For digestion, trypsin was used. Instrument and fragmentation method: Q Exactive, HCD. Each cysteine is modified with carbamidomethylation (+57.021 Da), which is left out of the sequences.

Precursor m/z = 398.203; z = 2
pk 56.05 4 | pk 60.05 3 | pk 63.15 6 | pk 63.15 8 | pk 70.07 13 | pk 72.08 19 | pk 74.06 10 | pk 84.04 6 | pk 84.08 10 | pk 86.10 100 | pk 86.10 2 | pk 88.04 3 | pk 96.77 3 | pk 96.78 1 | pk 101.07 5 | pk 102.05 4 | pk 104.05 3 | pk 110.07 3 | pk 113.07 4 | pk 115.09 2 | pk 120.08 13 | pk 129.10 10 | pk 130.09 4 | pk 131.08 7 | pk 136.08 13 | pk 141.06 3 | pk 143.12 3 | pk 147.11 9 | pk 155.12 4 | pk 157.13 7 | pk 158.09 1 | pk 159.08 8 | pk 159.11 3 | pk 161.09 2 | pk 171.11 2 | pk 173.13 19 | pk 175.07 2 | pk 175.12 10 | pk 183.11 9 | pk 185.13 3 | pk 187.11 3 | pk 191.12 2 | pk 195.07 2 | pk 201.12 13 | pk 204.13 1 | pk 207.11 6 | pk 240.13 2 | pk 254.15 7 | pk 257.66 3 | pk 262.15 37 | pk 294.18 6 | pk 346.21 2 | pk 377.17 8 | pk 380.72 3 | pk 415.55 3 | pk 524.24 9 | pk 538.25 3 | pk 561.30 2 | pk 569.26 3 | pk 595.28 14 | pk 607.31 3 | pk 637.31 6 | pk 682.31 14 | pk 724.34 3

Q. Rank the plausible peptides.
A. LSAFN[Deamidated]SR
Conf.: secure

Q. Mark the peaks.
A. 60.05: imm. S, 86.10: imm. L/I, 120.08: imm. F, 131.08: SA-CO internal, 141.06: SA-H2O internal, 158.09: y1-NH3, 159.08: SA internal, 173.13: a2, 175.12: y1, 183.11: b2-H2O, 201.12: b2, 254.15: b3-H2O, 262.15: y2, 377.17: y3, 524.24: y4, 595.28: y5, 682.31: y6

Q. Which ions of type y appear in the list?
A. y1, y2, y3, y4, y5 and y6.

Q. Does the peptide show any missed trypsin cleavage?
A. It has none.

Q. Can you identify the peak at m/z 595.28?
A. The peak at m/z 595.28 is assigned to y5, which represents the last 5 residues (AFNSR), charge 1+.